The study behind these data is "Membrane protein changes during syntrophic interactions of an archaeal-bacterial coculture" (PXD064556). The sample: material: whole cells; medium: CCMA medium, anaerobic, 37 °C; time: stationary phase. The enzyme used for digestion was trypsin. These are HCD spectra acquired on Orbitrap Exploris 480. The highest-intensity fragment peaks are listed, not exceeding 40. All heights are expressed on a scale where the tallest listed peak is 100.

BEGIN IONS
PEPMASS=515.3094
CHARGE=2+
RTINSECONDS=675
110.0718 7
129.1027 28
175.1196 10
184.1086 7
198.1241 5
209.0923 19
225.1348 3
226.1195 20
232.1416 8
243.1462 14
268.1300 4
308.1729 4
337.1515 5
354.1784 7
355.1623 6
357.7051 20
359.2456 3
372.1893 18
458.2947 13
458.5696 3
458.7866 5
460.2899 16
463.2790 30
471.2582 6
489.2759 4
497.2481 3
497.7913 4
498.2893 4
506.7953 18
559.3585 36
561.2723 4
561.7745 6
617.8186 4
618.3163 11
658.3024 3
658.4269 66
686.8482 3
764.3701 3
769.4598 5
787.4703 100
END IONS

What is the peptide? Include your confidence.
NKEVVTALR
Assignment confidence: almost certain
Other candidates: none

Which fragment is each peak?
175.12 y1, 225.13 b2-H2O, 226.12 b2-NH3, 243.15 b2, 354.18 b3-H2O, 355.16 b3-NH3, 359.25 y3, 372.19 b3, 460.29 y4, 471.26 b4, 506.80 precursor-NH3 2+, 559.36 y5, 658.43 y6, 769.46 y7-H2O, 787.47 y7

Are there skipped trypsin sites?
Total missed: 1 (after K2).